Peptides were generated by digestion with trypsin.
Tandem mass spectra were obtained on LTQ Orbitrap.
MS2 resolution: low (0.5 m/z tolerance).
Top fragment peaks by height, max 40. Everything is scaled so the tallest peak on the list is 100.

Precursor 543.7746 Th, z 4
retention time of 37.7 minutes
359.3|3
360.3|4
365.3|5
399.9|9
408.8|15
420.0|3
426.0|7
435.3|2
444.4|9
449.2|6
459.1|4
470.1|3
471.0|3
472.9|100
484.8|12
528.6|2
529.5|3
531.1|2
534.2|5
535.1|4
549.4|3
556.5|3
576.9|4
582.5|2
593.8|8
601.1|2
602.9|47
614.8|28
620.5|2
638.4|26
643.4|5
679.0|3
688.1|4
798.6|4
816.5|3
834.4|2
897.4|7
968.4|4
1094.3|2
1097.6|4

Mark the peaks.
ion	m/z
y8	816.5
y8++	408.8
y9++ +A	444.4
y10++ +G	472.9
y12++ +EM	602.9
y13++ +A	638.4
y14++ +V	688.1
b6++	399.9
b7 +V	897.4
b7++	449.2
b8 +A	968.4
b8++	484.8
b9 +E	1097.6
b9++	549.4
b10++ +M	614.8
b11++ +G	643.4

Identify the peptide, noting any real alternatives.
IK(+6.02)EEYEVAEMGAPHGSASVR(+6.02)
Conf.: near certain, 99%
Other candidates: none found

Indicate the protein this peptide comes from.
Interferon-induced transmembrane protein 3 (Ifitm3, Q9CQW9), residues 23 to 42.

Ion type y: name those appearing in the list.
y8, y9, y10, y12, y13 and y14.

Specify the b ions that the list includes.
b6, b7, b8, b9, b10 and b11.

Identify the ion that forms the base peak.
m/z 472.9 = y10++; the last 10 residues (GAPHGSASVR), charge 2+.